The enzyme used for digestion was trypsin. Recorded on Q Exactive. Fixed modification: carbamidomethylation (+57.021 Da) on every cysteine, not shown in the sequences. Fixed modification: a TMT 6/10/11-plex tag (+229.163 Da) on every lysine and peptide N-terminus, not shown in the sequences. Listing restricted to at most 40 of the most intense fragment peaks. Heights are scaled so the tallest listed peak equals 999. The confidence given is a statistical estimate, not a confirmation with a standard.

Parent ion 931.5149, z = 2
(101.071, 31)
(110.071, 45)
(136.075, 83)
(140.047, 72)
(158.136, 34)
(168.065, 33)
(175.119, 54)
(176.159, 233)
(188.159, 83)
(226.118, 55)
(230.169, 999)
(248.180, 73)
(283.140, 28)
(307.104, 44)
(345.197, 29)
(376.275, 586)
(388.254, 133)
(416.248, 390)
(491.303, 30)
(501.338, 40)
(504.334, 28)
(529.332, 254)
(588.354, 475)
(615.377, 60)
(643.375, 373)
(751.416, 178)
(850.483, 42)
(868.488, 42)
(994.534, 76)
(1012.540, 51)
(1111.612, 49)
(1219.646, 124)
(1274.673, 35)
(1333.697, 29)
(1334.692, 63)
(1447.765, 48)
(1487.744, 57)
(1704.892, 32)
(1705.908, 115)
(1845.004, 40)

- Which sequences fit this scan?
  1. WLNPQGSVYPDK (prob. 99%)

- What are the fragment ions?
  230.169	whole tag
376.275	y1
588.354	y3
416.248	b1
643.375	b3
529.332	b2
751.416	y4
388.254	a1
1219.646	y9
136.075	Y immonium
994.534	y7
615.377	a3
226.118	internal PQ
1012.540	b7
1111.612	b8
868.488	b5
850.483	y5
501.338	a2
1274.673	b9
101.071	Q immonium
491.303	y2
1333.697	y10
283.140	internal PQG

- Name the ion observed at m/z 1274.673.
  Ion: b9. m/z: 1274.673. Corresponds to the first 9 residues (WLNPQGSVY), charge 1+.